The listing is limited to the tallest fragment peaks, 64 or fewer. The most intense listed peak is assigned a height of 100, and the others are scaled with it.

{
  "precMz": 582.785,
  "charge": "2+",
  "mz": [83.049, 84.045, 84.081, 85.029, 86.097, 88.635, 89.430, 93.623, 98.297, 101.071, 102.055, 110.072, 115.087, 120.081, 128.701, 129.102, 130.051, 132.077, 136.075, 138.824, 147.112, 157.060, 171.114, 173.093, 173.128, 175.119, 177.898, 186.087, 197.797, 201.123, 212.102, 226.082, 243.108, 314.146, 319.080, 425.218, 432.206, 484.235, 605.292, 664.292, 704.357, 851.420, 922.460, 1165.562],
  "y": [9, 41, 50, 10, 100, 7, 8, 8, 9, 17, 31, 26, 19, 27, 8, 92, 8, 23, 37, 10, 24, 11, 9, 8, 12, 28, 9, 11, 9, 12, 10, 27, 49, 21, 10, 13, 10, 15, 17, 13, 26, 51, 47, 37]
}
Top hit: NQAFVEETAR
Confidence: confident
Mods: none
Monoisotopic mass: 1163.5571 Da
Bonds covered: 5 of 9
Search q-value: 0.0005
Neutral mass: 1163.555 Da
Stretches of unproven order: N1-Q2, E6-A9
Labelled peaks:
  851.420 y(7)
  243.108 b(2)
  922.460 y(8)
  84.045 imm. E-H2O
  102.055 imm. E
  175.119 y(1)
  120.081 imm. F
  226.082 b(2)-NH3
  704.357 y(6)
  314.146 b(3)
  101.071 imm. Q
  605.292 y(5)

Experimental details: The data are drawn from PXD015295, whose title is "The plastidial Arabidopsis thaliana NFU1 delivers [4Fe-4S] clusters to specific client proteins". This one is from Arabidopsis thaliana. Sample details: material: seedlings; time: 14 days; extract: anti-GFP co-immunoprecipitate. Enzymatic digestion was performed using trypsin. Note that the instrument was Q Exactive. Where isotope peaks gave a fragment's charge, it was converted to its singly charged m/z.